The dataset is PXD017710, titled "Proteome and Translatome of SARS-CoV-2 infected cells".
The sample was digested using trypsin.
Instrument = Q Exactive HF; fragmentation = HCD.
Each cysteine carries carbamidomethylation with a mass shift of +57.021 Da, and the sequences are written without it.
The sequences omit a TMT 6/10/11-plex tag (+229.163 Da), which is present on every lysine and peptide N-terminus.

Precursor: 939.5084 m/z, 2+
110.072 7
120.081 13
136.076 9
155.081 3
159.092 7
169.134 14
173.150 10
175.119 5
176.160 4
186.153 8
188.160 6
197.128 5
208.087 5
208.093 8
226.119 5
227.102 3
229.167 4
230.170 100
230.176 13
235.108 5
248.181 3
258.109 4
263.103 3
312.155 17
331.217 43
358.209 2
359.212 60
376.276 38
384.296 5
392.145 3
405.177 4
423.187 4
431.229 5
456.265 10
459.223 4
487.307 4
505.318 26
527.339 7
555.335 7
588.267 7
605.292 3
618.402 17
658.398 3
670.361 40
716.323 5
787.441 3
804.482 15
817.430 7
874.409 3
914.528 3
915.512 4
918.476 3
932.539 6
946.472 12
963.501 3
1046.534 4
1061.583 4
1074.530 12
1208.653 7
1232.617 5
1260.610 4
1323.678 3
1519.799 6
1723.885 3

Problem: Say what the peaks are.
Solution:
120.08  imm. F
159.09  imm. W
169.13  internal PV-CO
197.13  internal PV
230.17  cleaved tag
235.11  internal DF-CO
258.11  internal EQ
263.10  internal DF
312.16  internal PVD
331.22  a1+
359.21  b1+
376.28  y1+
392.15  internal DFE
405.18  internal FEQ
456.27  b2+
459.22  internal PVDF
487.31  y2-H2O+
505.32  y2+
527.34  a3+
555.34  b3+
588.27  internal PVDFE
618.40  y3+
670.36  b4+
716.32  internal PVDFEQ
804.48  y4+
817.43  b5+
914.53  y5-H2O+
915.51  y5-NH3+
918.48  a6+
932.54  y5+
946.47  b6+
1046.53  a7+
1061.58  y6+
1074.53  b7+
1208.65  y7+
1232.62  a8+
1260.61  b8+
1323.68  y8+
1519.80  y10+

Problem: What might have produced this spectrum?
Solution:
#1 EPVDFEQWIEK | 0.99

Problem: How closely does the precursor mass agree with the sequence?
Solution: From the calculated m/z, 939.5061, an error of +2.4 ppm follows.

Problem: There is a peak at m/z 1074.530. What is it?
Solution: For m/z 1074.530, the assignment is b7+: the first 7 residues (EPVDFEQ), charge 1+.

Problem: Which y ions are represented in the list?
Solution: y1, y2, y3, y4, y5, y6, y7, y8 and y10.